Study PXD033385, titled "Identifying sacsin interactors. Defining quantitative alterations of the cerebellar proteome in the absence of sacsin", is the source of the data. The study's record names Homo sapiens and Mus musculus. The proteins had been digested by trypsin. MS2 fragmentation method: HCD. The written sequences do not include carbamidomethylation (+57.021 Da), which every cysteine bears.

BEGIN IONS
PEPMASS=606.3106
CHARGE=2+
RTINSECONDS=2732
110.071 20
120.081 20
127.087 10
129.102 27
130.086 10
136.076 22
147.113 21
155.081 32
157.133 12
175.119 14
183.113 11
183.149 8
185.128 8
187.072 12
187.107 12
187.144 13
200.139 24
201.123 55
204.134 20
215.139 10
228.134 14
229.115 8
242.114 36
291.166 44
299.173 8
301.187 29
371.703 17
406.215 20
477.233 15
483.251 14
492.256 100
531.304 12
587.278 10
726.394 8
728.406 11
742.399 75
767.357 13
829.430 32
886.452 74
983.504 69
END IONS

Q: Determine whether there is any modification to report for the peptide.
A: No modification to report.

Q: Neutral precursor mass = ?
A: 1210.607 Da [(m/z − 1.00728) × 2].

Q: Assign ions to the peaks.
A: 127.087 internal-PG-CO; 155.081 internal-PG; 175.119 y1; 201.123 a2; 229.115 b2; 242.114 internal-PGS; 371.703 y6 2+; 406.215 y7-H2O 2+; 483.251 y9-H2O 2+; 492.256 y9 2+; 531.304 y4; 742.399 y6; 829.430 y7; 886.452 y8; 983.504 y9

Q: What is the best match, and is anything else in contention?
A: DLPGSPNWVAR
Confidence: 0.99

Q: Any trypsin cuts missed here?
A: Missed sites: 0.

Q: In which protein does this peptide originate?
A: Cadherin-15 (CDH15, P55291, Homo sapiens), residues 287 to 297; number of other genes with the same peptide: 1.